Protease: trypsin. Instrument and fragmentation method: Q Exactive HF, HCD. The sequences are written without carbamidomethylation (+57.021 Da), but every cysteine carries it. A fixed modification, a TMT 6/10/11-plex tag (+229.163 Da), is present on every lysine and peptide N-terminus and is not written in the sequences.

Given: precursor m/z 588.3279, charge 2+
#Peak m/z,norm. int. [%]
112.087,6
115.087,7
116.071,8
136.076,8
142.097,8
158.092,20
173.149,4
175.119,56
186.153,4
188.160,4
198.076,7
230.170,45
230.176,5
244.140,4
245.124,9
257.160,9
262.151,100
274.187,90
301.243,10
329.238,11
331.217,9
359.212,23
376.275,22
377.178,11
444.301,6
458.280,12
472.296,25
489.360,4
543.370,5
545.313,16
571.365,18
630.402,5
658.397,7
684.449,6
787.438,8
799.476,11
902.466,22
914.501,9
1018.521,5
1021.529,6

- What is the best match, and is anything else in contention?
  VESIEDVR
Estimated confidence: high

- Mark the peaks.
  {"y1": 175.119, "y2": 274.187, "b1": 329.238, "b2": 458.280, "b3": 545.313, "b4": 658.397, "b5": 787.438, "b6": 902.466, "y1-NH3": 158.092, "y2-NH3": 257.160, "a1": 301.243, "a4": 630.402, "R-NH3 immonium": 112.087, "whole tag": 230.170}

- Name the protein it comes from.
  CD302 antigen (CD302, Q8IX05), residues 46 to 53; it is shared, with other genes numbering 1.